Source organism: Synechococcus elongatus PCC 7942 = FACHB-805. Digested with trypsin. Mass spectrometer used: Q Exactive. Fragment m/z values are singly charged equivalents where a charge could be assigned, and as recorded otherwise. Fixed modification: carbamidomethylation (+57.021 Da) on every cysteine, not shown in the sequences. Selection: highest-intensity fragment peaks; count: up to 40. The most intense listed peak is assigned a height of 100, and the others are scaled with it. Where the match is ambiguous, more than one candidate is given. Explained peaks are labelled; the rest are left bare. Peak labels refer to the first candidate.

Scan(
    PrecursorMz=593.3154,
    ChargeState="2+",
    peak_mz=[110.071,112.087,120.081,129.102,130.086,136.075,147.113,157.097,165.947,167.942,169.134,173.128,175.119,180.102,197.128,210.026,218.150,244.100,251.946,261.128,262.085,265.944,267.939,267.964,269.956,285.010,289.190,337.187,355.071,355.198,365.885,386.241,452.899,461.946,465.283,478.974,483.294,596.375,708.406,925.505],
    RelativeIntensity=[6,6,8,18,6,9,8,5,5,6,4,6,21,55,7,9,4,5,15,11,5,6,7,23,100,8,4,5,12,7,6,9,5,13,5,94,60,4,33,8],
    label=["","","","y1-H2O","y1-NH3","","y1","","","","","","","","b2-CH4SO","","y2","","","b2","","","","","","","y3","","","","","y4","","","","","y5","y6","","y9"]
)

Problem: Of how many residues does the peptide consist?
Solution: 11 residues.

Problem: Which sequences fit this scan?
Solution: LM[+15.9949]NSQLPPAAK (90%)

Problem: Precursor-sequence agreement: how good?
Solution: Theoretical m/z 593.3184; mass error -5.1 ppm.

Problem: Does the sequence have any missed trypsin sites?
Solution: None.

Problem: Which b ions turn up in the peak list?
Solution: b2.